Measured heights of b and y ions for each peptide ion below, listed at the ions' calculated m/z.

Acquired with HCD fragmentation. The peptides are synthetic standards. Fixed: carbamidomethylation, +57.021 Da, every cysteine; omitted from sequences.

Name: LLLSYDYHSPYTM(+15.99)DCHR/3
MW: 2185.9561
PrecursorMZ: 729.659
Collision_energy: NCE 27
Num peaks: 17
175.119 2 y1
227.175 41 b2
340.259 2 b3
427.292 2 b4
472.209 6 y3
591.737 3 y9++
660.266 5 y10++
741.798 15 y11++
799.312 8 y12++
835.319 2 y6
880.843 22 y13++
924.359 64 y14++
980.901 100 y15++
1037.443 13 y16++
1095.435 21 y8
1182.467 14 y9
1319.526 2 y10

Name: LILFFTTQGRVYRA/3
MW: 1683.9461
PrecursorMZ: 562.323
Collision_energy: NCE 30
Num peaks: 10
227.175 23 b2
340.259 4 b3
475.762 2 y8++
526.286 10 y9++
599.820 34 y10++
673.354 49 y11++
721.410 11 y6
729.896 100 y12++
786.438 8 y13++
836.492 1 b7

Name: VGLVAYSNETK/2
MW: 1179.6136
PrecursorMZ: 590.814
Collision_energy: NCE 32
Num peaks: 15
147.113 3 y1
157.097 10 b2
248.160 9 y2
270.181 57 b3
369.250 4 b4
377.203 3 y3
440.287 2 b5
456.227 2 y8++
491.246 6 y4
578.278 21 y5
741.341 46 y6
812.378 100 y7
911.447 44 y8
1024.531 4 y9
1081.552 18 y10

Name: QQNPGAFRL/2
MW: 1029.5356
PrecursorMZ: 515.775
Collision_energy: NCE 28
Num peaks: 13
132.102 1 y1
257.124 17 b2
288.203 5 y2
330.695 42 y6++
371.167 6 b3
387.716 9 y7++
435.271 16 y3
450.228 11 b8++
506.309 11 y4
563.330 19 y5
660.383 100 y6
774.426 56 y7
902.484 3 y8

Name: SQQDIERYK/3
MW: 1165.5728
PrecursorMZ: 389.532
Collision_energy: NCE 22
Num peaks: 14
147.113 2 y1
216.098 28 b2
233.642 2 y3++
298.164 2 y4++
344.156 1 b3
354.706 20 y5++
412.219 15 y6++
459.183 3 b4
466.277 4 y3
476.248 100 y7++
540.278 13 y8++
595.320 7 y4
708.404 3 y5
823.431 3 y6

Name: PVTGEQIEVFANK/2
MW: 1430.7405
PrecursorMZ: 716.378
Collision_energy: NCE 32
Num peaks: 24
147.113 15 y1
197.128 96 b2
261.156 39 y2
298.176 34 b3
332.193 35 y3
355.198 9 b4
479.261 64 y4
484.240 19 b5
578.330 32 y5
612.299 23 b6
618.317 6 y11++
667.851 2 y12++
707.372 62 y6
725.383 12 b7
820.456 25 y7
854.425 21 b8
948.515 20 y8
953.494 17 b9
1077.557 9 y9
1100.562 5 b10
1134.579 36 y10
1171.599 1 b11
1235.627 100 y11
1334.695 15 y12

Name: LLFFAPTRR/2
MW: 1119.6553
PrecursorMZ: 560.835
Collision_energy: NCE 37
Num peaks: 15
175.119 80 y1
227.175 100 b2
265.164 13 y4++
300.682 12 y5++
374.244 19 b3
447.751 62 y7++
504.293 50 y8++
529.320 36 y4
592.349 3 b5
600.358 25 y5
747.426 33 y6
790.450 3 b7
894.494 31 y7
946.551 6 b8
1007.578 5 y8

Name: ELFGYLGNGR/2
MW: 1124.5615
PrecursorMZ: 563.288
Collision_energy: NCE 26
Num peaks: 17
175.119 3 y1
232.140 4 y2
243.134 49 b2
340.180 6 y6++
346.183 6 y3
390.202 4 b3
403.205 81 y4
442.225 33 y8++
447.224 4 b4
498.767 4 y9++
516.289 86 y5
610.287 3 b5
679.352 32 y6
723.371 2 b6
736.374 100 y7
883.442 92 y8
996.526 1 y9

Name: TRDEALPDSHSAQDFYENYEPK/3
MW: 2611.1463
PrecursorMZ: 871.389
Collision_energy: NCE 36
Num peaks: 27
147.113 28 y1
187.108 5 y3++
244.166 100 y2
258.156 6 b2
287.135 6 b5++
373.183 5 b3
502.226 11 b4
561.762 11 b10++
573.263 21 b5
605.278 22 b11++
640.797 7 b12++
650.314 6 y5
686.347 83 b6
702.309 5 y11++
704.826 8 b13++
762.340 56 b14++
779.357 6 y6
835.874 21 b15++
898.427 82 b8
917.406 6 b16++
942.420 9 y7
981.927 7 b17++
985.458 47 b9
1038.948 7 b18++
1089.489 7 y8
1122.517 6 b10
1280.587 6 b12

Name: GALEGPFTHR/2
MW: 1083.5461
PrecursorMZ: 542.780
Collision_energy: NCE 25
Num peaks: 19
129.066 3 b2
175.119 8 y1
242.150 32 b3
312.178 7 y2
329.177 4 y5++
357.688 14 y6++
371.193 15 b4
422.209 23 y7++
428.214 7 b5
478.751 52 y8++
514.270 7 y9++
525.267 8 b6
560.294 3 y4
657.347 41 y5
714.368 100 y6
773.383 3 b8
843.411 45 y7
910.442 3 b9
956.495 6 y8

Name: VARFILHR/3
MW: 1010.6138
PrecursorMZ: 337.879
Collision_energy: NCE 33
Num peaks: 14
156.593 7 y2++
171.113 2 b2
175.119 100 y1
213.135 1 y3++
312.178 50 y2
327.214 42 b3
343.211 2 y5++
421.261 5 y6++
425.262 49 y3
456.780 79 y7++
474.282 20 b4
538.346 14 y4
587.366 12 b5
685.414 25 y5

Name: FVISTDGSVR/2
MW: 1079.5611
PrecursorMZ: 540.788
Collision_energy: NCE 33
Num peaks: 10
175.119 6 y1
247.144 39 b2
360.228 2 b3
361.219 1 y3
418.241 28 y4
533.268 9 y5
634.315 21 y6
721.348 79 y7
834.432 100 y8
933.500 5 y9

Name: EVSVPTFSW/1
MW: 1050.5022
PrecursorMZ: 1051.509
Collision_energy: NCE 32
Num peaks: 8
205.097 18 y1
229.118 10 b2
292.129 22 y2
316.150 12 b3
439.198 17 y3
540.245 4 y4
637.298 100 y5
736.366 5 y6

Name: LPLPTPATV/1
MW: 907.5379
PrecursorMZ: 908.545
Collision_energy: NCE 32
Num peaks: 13
211.144 27 b2
219.134 12 y2
290.171 2 y3
324.228 16 b3
387.224 100 y4
421.281 8 b4
488.271 9 y5
522.329 27 b5
585.324 67 y6
690.419 6 b7
698.408 9 y7
791.466 4 b8
795.461 9 y8